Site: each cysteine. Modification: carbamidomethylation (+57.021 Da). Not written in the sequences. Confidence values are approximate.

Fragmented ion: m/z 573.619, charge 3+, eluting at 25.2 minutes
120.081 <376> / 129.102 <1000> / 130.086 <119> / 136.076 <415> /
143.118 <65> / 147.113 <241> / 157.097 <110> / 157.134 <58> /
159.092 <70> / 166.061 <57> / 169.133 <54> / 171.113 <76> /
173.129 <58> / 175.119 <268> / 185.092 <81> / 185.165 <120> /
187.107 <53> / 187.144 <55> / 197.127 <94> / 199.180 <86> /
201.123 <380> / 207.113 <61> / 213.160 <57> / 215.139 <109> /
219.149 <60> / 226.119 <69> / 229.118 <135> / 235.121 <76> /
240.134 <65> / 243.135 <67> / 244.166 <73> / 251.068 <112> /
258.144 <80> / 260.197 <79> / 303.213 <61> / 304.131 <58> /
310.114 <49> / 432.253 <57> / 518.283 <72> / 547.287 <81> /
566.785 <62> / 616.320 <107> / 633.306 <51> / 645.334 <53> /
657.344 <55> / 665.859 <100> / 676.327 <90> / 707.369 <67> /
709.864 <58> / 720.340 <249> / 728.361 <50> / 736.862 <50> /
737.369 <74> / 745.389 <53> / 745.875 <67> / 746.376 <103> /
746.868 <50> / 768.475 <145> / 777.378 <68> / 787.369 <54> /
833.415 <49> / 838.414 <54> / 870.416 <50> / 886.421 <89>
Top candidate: DLAQDKNTISDLEEK (0.90)
Molecular formula: C71H119N19O30 | Monoisotopic mass: 1717.8370 Da | Bonds covered: 6 of 14 | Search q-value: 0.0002 | Neutral mass: 1717.835 Da
Annotated peaks:
120.081 <376> (unknown) / 129.102 <1000> (y1-18) / 130.086 <119> (y1-17) / 136.076 <415> (unknown) /
143.118 <65> (unknown) / 147.113 <241> (y1) / 157.097 <110> (unknown) / 157.134 <58> (unknown) /
159.092 <70> (unknown) / 166.061 <57> (unknown) / 169.133 <54> (unknown) / 171.113 <76> (unknown) /
173.129 <58> (unknown) / 175.119 <268> (unknown) / 185.092 <81> (unknown) / 185.165 <120> (unknown) /
187.107 <53> (unknown) / 187.144 <55> (unknown) / 197.127 <94> (unknown) / 199.180 <86> (unknown) /
201.123 <380> (a2) / 207.113 <61> (unknown) / 213.160 <57> (unknown) / 215.139 <109> (unknown) /
219.149 <60> (unknown) / 226.119 <69> (unknown) / 229.118 <135> (b2) / 235.121 <76> (unknown) /
240.134 <65> (unknown) / 243.135 <67> (unknown) / 244.166 <73> (unknown) / 251.068 <112> (unknown) /
258.144 <80> (y2-18) / 260.197 <79> (unknown) / 303.213 <61> (unknown) / 304.131 <58> (unknown) /
310.114 <49> (unknown) / 432.253 <57> (unknown) / 518.283 <72> (y4) / 547.287 <81> (unknown) /
566.785 <62> (unknown) / 616.320 <107> (unknown) / 633.306 <51> (y5) / 645.334 <53> (unknown) /
657.344 <55> (unknown) / 665.859 <100> (unknown) / 676.327 <90> (unknown) / 707.369 <67> (unknown) /
709.864 <58> (unknown) / 720.340 <249> (y6) / 728.361 <50> (unknown) / 736.862 <50> (y13-18^2) /
737.369 <74> (y13-17^2) / 745.389 <53> (unknown) / 745.875 <67> (y13^2) / 746.376 <103> (y13^2 13C) /
746.868 <50> (unknown) / 768.475 <145> (unknown) / 777.378 <68> (unknown) / 787.369 <54> (unknown) /
833.415 <49> (y7) / 838.414 <54> (unknown) / 870.416 <50> (unknown) / 886.421 <89> (b8)

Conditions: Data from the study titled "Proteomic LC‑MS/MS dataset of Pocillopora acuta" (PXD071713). The analysed material came from Pocillopora acuta. Sample conditions: material: whole larvae (pool of 10); time: planula larva. Protease: trypsin. MS/MS on Q Exactive HF, fragmentation by HCD.